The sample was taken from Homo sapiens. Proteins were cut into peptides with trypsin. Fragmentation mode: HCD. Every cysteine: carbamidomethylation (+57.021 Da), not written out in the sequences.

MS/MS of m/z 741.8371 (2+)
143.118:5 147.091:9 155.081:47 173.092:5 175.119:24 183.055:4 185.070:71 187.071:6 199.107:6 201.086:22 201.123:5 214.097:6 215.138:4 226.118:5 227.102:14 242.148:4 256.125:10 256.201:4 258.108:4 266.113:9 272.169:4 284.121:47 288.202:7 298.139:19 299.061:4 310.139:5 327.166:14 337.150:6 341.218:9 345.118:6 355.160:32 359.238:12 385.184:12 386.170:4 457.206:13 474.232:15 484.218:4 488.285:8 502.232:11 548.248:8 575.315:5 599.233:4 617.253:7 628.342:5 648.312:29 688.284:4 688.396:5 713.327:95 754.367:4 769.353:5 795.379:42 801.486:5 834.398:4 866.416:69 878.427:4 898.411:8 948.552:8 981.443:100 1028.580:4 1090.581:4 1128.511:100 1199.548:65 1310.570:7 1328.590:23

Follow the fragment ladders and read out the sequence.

The precursor ion (m/z 741.8371, charge 2+) has a neutral mass of 1481.660 Da.

y ladder as read from the C-terminus, with water plus a proton (19.018) as the base:
y1 175.119: +156.101 = R
y2 288.202: +113.083 = L/I
y3 359.238: +71.036 = A
y4 488.285: +129.047 = E
y5 648.312: +160.027 = C(+57.02)
y6 795.379: +147.067 = F
y7 866.416: +71.037 = A
y8 981.443: +115.027 = D
y9 1128.511: +147.068 = F
y10 1199.548: +71.037 = A
y11 1328.590: +129.042 = perhaps E
Between the last y ion and the whole peptide (MH+): 154.08 = a gap that may be G + P (this step gives no order)

b series, read from the N-terminus, starting from a proton (1.007):
b2 155.081: +154.074 = a gap that may be G + P (this step gives no order)
b3 284.121: +129.040 = perhaps E
b4 355.160: +71.039 = A
b5 502.232: +147.072 = F
b6 617.253: +115.021 = D

Partial sequence: <gap 154.074><gap 129.040>AFDAFCEALR. Read L as L or I.

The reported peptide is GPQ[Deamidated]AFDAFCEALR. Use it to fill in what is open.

- GP: calculated 154.074, observed 154.074
- Q[Deamidated]: calculated 129.043, observed 129.040
Whole peptide: calculated 1481.661 Da, measured 1481.660.

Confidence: 0.99
Ion assignments:
y9 1128.511
y8 981.443
y12 2+ 713.327
y7 866.416
y10 1199.548
b3 284.121
b2 155.081
y6 795.379
b4 355.160
y5 648.312
y1 175.119
y11 1328.590
int Q[Deamidated]A 201.086
int PQ[Deamidated]A 298.139
a5 474.232
a4 327.166
int PQ[Deamidated] 227.102
y3 359.238
b5 502.232
a3 256.125
b3-H2O 266.113
y4 488.285
y2 288.202
y11-H2O 1310.570
b6 617.253
int PQ[Deamidated]-CO 199.107
b4-H2O 337.150
int DA 187.071
int Q[Deamidated]A-CO 173.092
b5-H2O 484.218